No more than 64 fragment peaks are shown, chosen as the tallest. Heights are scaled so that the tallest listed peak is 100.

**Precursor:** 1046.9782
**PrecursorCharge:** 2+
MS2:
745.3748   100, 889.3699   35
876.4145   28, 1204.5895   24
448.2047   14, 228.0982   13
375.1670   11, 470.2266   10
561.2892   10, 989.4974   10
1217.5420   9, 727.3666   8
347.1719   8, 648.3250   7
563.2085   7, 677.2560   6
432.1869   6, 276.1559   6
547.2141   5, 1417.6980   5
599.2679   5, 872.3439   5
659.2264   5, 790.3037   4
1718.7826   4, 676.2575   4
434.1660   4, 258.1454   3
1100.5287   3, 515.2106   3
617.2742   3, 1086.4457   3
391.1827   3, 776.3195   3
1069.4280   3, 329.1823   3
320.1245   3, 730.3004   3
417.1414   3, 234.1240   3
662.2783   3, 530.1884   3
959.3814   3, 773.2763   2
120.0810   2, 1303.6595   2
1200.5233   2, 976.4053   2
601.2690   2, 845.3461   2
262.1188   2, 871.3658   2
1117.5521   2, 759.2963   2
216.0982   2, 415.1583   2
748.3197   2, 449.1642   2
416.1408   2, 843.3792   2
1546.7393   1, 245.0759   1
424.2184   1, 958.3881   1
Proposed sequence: [+42.0106]-ANFGDENVSQLMPSLGDEK
Match confidence: 0.99
Lower-ranked matches: none found
Modifications: acetylation on the N-terminus; Mass error: -0.0 ppm; Matched intensity: 90%; Backbone bonds with an ion: 16 of 18; Source protein: V-type proton ATPase subunit H isoform X1 (LOC113492751, A0A7E5VD25); Location: 2-20; Protein's organism: Trichoplusia ni; Precursor neutral mass: 2091.942 Da
Annotation:
| m/z | ion |
|---|---|
| 276.1559 | y2 |
| 391.1827 | y3 |
| 448.2047 | y4 |
| 561.2892 | y5 |
| 648.3250 | y6 |
| 745.3748 | y7 |
| 876.4145 | y8 |
| 989.4974 | y9 |
| 1117.5521 | y10 |
| 1204.5895 | y11 |
| 1303.6595 | y12 |
| 1417.6980 | y13 |
| 1546.7393 | y14 |
| 1718.7826 | y16 |
| 228.0982 | b2 |
| 375.1670 | b3 |
| 432.1869 | b4 |
| 547.2141 | b5 |
| 676.2575 | b6 |
| 790.3037 | b7 |
| 889.3699 | b8 |
| 976.4053 | b9 |
| 1217.5420 | b11 |
| 258.1454 | y2-H2O |
| 727.3666 | y7-H2O |
| 1100.5287 | y10-NH3 |
| 415.1583 | b4-NH3 |
| 530.1884 | b5-NH3 |
| 659.2264 | b6-NH3 |
| 773.2763 | b7-NH3 |
| 871.3658 | b8-H2O |
| 872.3439 | b8-NH3 |
| 958.3881 | b9-H2O |
| 959.3814 | b9-NH3 |
| 1086.4457 | b10-H2O |
| 1200.5233 | b11-NH3 |
| 347.1719 | a3 |
| 216.0982 | internal SQ |
| 234.1240 | internal NF-CO |
| 245.0759 | internal DE |
| 262.1188 | internal NF |
| 320.1245 | internal FGD |
| 329.1823 | internal SQL |
| 416.1408 | internal GDEN |
| 434.1660 | internal NFGD |
| 449.1642 | internal FGDE |
| 470.2266 | internal PSLGD |
| 599.2679 | internal PSLGDE |
| 120.0810 | imm. F |

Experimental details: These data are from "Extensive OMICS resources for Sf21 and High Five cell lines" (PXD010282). The study's record names Spodoptera frugiperda and Trichoplusia ni. Experimental condition: strain: High Five; material: cells; extract: tryptic peptides, high pH reversed-phase prefractionated; method: MaxQuant Andromeda peak list, HCD FTMS. Digest: trypsin. Charge deconvolution was applied to those fragments whose charge was readable.